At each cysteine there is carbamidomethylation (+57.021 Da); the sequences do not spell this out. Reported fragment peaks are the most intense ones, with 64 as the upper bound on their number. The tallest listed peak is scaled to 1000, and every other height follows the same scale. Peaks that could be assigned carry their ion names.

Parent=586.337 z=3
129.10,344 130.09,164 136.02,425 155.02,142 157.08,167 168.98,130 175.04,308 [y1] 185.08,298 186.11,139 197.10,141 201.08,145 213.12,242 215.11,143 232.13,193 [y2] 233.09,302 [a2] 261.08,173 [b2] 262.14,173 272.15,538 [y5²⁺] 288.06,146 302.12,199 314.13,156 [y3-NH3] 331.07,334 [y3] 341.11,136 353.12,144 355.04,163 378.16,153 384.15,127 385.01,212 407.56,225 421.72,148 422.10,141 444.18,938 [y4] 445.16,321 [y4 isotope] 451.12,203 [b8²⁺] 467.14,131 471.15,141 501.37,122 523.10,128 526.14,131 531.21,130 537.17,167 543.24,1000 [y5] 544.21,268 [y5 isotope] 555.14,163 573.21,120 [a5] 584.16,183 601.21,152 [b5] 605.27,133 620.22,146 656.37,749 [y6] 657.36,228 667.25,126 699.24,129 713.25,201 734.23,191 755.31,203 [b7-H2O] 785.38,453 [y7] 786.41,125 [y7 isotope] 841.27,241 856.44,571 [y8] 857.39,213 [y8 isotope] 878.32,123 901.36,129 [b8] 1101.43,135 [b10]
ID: FIKPDATQAELVLVGR
Reliability: very strong
Monoisotopic mass: 1755.9883 Da | Bond coverage: 10 of 15 | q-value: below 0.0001 | Source protein: Na+/solute symporter (Tery_1324, Q116C9) | Organism: Trichodesmium erythraeum

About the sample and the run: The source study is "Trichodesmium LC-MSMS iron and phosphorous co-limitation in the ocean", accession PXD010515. The sample analysed here came from Trichodesmium erythraeum IMS101. Experimental condition: strain: IMS101. The protease used was trypsin. The mass spectrometer used for acquisition was Orbitrap Fusion. Expect fragment mass errors of up to 0.5 m/z.